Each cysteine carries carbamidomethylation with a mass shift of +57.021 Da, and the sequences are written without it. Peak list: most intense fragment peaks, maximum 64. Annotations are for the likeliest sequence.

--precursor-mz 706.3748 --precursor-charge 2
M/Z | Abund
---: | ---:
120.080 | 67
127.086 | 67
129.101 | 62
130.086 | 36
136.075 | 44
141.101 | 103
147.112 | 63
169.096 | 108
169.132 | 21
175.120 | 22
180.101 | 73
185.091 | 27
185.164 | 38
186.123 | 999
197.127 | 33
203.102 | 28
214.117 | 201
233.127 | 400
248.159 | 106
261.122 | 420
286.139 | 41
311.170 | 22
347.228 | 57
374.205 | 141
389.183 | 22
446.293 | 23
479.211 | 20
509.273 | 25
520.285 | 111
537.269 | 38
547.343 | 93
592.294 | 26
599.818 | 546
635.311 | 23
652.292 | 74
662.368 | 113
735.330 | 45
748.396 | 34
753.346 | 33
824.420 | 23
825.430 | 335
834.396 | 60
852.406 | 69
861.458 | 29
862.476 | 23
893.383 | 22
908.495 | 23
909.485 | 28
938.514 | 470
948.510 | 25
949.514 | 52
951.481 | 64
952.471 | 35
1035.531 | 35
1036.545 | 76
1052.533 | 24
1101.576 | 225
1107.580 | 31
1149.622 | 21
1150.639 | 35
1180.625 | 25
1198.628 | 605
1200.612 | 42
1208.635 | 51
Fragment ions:
| m/z | ion |
|---|---|
| 147.11 | y1 |
| 248.16 | y2 |
| 347.23 | y3 |
| 446.29 | y4 |
| 547.34 | y5 |
| 662.37 | y6 |
| 825.43 | y7 |
| 938.51 | y8 |
| 1101.58 | y9 |
| 1198.63 | y10 |
| 599.82 | y10++ |
| 214.12 | b2 |
| 311.17 | b3 |
| 129.10 | y1-H2O |
| 130.09 | y1-NH3 |
| 1180.63 | y10-H2O |
| 186.12 | a2 |
| 169.13 | int. VP-CO |
| 197.13 | int. VP |
| 233.13 | int. PY-CO |
| 261.12 | int. PY |
| 374.21 | int. PYL |
| 479.21 | int. YDTV |
| 537.27 | int. PYLY |
| 652.29 | int. PYLYD |
| 753.35 | int. PYLYDT |
| 136.08 | Y immonium |
Interpretation: NVPYLYDTVVTK
Match confidence: firm
PTMs: none
Chemical formula: C66H102N14O20
Calculated monoisotopic mass: 1410.7395 Da
Error: -3.1 ppm
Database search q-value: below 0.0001
Species: Caenorhabditis elegans
Residues the ladder does not order: N1-V2

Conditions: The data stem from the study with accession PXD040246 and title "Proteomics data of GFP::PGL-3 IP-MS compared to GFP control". The sample was taken from Caenorhabditis elegans. Sample conditions: material: embryos; treatment: heat stress (26 °C); extract: GFP-Trap immunoprecipitation. Protease used: trypsin. Setup: Orbitrap Exploris 480, HCD.